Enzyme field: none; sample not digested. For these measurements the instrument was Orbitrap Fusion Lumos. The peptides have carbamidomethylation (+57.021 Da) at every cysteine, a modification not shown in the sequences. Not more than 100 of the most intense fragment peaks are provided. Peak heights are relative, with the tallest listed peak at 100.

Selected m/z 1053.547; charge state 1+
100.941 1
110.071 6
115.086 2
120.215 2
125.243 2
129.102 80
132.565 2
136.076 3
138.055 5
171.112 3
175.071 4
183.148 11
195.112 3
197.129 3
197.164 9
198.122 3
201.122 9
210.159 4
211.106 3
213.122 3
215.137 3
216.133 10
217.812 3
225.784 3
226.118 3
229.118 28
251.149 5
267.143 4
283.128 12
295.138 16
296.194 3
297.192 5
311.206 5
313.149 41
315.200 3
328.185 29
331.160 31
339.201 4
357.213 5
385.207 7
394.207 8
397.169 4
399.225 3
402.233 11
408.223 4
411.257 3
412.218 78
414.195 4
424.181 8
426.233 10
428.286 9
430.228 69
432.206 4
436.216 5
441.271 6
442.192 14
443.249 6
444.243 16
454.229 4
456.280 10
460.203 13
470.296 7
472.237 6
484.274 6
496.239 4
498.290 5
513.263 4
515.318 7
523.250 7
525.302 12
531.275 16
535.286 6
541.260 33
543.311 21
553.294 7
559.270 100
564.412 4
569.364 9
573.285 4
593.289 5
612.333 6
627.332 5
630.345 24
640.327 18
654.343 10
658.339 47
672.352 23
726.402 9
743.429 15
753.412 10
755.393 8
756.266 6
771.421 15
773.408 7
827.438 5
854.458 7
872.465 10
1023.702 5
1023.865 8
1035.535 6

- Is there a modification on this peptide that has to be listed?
  No.

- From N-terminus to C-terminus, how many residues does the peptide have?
  A total of 9 residues.

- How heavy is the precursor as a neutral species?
  Multiplying (m/z − 1.00728) by 1 gives a neutral mass of 1052.540 Da.

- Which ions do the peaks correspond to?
  283.13 y(2) | 331.16 b(3) | 430.23 b(4) | 559.27 b(5) | 658.34 b(6) | 771.42 b(7) | 872.47 b(8) | 412.22 b(4)-H2O | 541.26 b(5)-H2O | 640.33 b(6)-H2O | 753.41 b(7)-H2O | 854.46 b(8)-H2O | 175.07 a(2) | 402.23 a(4) | 531.28 a(5) | 630.35 a(6) | 743.43 a(7) | 1035.54 precursor-H2O | 297.19 int(SKV-H2O) | 315.20 int(SKV) | 328.19 int(VEV) | 339.20 int(KVE-H2O) | 357.21 int(KVE) | 441.27 int(VEVL) | 443.25 int(EVLT) | 444.24 int(SKVE) | 456.28 int(KVEV) | 136.08 immonium Y

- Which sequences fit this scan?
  {"DSKVEVLTY": "confident"}

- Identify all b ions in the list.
  b3, b4, b5, b6, b7 and b8.